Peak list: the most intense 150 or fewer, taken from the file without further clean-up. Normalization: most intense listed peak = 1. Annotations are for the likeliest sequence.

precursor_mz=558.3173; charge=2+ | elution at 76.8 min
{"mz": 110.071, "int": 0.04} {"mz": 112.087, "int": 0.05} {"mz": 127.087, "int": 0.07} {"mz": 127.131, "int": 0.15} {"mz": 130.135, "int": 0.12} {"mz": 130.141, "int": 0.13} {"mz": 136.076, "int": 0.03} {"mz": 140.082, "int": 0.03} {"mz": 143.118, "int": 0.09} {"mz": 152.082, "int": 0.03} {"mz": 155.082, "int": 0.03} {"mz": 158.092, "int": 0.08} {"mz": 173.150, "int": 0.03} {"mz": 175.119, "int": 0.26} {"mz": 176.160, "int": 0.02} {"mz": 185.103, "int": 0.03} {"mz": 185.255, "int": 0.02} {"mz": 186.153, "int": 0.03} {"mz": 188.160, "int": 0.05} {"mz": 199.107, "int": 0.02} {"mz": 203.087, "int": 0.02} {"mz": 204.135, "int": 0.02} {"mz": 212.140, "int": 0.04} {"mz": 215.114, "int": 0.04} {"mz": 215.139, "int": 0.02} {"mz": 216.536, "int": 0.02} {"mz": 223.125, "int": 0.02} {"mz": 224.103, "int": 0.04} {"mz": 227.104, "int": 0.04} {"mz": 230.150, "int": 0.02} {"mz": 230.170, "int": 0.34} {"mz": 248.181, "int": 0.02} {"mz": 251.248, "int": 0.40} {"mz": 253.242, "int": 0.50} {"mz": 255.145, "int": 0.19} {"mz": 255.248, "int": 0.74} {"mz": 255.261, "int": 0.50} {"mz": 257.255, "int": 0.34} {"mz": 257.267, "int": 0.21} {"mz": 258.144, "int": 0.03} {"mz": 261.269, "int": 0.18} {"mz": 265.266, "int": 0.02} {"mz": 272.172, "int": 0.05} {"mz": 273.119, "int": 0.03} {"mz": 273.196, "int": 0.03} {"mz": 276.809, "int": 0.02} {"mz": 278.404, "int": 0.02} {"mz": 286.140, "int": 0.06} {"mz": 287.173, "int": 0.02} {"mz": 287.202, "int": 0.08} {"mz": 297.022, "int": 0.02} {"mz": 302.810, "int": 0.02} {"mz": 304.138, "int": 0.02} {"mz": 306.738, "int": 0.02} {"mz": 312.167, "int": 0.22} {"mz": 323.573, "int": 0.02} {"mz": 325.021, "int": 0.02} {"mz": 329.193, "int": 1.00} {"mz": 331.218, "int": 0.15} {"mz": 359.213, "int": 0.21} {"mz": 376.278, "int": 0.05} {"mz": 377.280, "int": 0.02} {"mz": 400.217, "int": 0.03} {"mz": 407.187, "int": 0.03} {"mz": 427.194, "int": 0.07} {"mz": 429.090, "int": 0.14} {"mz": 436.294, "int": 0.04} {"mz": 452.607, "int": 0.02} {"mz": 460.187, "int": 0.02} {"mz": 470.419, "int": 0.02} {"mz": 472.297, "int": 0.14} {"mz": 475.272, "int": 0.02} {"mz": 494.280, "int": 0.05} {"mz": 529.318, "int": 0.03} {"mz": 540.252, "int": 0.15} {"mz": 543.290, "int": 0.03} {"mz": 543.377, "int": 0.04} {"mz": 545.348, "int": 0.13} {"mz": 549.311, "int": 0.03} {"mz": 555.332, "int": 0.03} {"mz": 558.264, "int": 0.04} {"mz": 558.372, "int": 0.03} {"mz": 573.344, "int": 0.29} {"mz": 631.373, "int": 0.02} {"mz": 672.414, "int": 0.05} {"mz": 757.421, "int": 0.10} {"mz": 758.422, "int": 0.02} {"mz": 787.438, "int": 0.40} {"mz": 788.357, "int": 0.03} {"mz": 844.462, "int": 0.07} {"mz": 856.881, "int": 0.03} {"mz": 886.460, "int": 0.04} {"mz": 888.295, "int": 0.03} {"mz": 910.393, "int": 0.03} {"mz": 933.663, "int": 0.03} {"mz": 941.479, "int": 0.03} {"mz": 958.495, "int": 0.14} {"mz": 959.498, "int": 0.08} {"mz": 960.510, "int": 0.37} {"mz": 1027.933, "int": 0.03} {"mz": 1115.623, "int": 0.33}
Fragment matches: y1 at 175.119, y2 at 272.172, y3 at 329.193, y5 at 543.290, y7 at 757.421, b1 at 359.213, b2 at 472.297, b3 at 573.344, b4 at 672.414, b5 at 787.438, b6 at 844.462, y1-NH3 at 158.092, y2-NH3 at 255.145, y3-NH3 at 312.167, y4-NH3 at 427.194, b3-H2O at 555.332, a1 at 331.218, a3 at 545.348, prec-H2O 2+ at 549.311, prec at 1115.623, immonium R-NH3 at 112.087, tag ion at 230.170, tag reporter at 127.131, tag reporter at 130.135, tag reporter at 130.141, y7 isotope at 758.422
Sequence: (tmt)-ELTVDGPR
Probability correct: 0.99
Formula: C45[13C]4H83N12[15N]O16; Mass error: +1.4 ppm; Matched intensity: 45%; Cleavages seen: 7 of 7; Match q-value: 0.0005; Protein: Calpain 5a (A0A3Q2CNS0); Location: 494-501; Order not fixed by the main ion series: none

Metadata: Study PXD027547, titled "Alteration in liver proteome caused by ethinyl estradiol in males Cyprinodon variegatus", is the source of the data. Taxonomy: Cyprinodon variegatus. The sample: run type: fraction series; material: liver; sex: male; TMT mix: 5 ethinyl estradiol 100 ng/L pools and 5 solvent control (DMSO) pools; time: 7 days exposure. Proteolytic enzyme: trypsin. Acquisition instrument: LTQ Orbitrap Elite.